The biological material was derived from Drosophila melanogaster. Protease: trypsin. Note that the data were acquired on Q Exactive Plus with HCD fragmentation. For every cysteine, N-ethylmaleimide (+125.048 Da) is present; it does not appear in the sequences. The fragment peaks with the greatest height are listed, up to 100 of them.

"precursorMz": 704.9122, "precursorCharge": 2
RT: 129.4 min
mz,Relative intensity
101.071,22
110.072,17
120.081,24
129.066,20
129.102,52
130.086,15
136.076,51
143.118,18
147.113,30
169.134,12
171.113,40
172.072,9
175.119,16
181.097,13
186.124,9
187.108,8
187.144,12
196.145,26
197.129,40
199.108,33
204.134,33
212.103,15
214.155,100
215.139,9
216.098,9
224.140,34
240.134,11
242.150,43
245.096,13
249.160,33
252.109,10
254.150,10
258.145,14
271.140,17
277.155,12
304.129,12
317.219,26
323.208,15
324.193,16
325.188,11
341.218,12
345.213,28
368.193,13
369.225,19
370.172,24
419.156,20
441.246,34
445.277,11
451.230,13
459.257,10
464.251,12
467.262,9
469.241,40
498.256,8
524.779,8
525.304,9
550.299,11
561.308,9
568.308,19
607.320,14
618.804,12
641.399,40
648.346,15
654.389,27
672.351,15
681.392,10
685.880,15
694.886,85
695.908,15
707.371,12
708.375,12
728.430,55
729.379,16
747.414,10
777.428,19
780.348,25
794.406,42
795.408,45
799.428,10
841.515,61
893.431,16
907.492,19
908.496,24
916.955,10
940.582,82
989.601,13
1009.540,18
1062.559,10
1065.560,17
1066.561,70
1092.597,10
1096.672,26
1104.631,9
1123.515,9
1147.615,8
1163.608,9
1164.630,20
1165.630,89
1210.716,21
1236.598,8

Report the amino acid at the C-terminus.
Lysine (K).

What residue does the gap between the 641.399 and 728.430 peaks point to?
Between the peaks lies a gap of 87.031, matching serine (S), for which the residue mass is 87.032.

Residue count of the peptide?
14 residues.

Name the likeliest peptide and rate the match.
  TPNGVVLSPVQIGK: firm

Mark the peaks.
101.071,immonium Q
129.102,y(1)-H2O+
130.086,y(1)-NH3+
147.113,y(1)+
171.113,a(2)+
181.097,b(2)-H2O+
186.124,y(2)-H2O+
187.108,y(2)-NH3+
199.108,b(2)+
204.134,y(2)+
271.140,int NGV
317.219,y(3)+
325.188,int PVQ
341.218,int VQI
368.193,int PNGV
370.172,b(4)+
441.246,a(5)+
445.277,y(4)+
451.230,b(5)-H2O+
467.262,int PNGVV
469.241,b(5)+
550.299,b(6)-H2O+
568.308,b(6)+
641.399,y(6)+
654.389,y(13)++
681.392,b(7)+
695.908,prec-H2O++
728.430,y(7)+
841.515,y(8)+
940.582,y(9)+
1092.597,b(11)+
1096.672,y(11)+
1210.716,y(12)+

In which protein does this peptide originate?
Dynein heavy chain, cytoplasmic (Dhc64C, P37276), residues 2629 to 2642.